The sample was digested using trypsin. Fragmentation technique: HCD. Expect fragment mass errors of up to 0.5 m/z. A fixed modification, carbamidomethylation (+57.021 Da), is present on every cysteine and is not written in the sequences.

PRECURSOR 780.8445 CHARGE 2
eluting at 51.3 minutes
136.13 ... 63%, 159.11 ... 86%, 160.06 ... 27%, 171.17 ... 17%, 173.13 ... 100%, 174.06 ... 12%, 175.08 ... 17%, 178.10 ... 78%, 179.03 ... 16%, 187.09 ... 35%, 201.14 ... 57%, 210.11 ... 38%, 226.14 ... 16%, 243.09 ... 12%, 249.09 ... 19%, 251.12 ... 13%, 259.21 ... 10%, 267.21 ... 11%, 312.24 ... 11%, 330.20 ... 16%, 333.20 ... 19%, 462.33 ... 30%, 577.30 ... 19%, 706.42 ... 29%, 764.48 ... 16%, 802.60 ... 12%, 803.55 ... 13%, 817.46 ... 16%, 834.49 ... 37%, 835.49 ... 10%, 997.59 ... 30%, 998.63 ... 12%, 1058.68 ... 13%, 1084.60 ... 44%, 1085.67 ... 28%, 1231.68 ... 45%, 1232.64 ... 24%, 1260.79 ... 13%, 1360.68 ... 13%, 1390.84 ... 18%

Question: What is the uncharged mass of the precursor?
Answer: 1559.674 Da, where the mass equals 2 times (m/z − 1.00728).

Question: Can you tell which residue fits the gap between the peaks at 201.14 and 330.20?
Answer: They sit 129.06 apart, and that matches glutamate (E) (residue mass 129.04).

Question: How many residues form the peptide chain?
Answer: Residue count: 13.

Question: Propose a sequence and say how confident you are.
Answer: SLEFSYQEDESAR 99%

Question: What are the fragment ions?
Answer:
175.08 → y1
333.20 → y3
462.33 → y4
577.30 → y5
706.42 → y6
834.49 → y7
997.59 → y8
1084.60 → y9
1231.68 → y10
1360.68 → y11
201.14 → b2
330.20 → b3
817.46 → y7-NH3
312.24 → b3-H2O
173.13 → a2
136.13 → Y immonium
835.49 → y7 13C
998.63 → y8 13C
1085.67 → y9 13C
1232.64 → y10 13C

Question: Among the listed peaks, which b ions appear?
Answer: b2 and b3.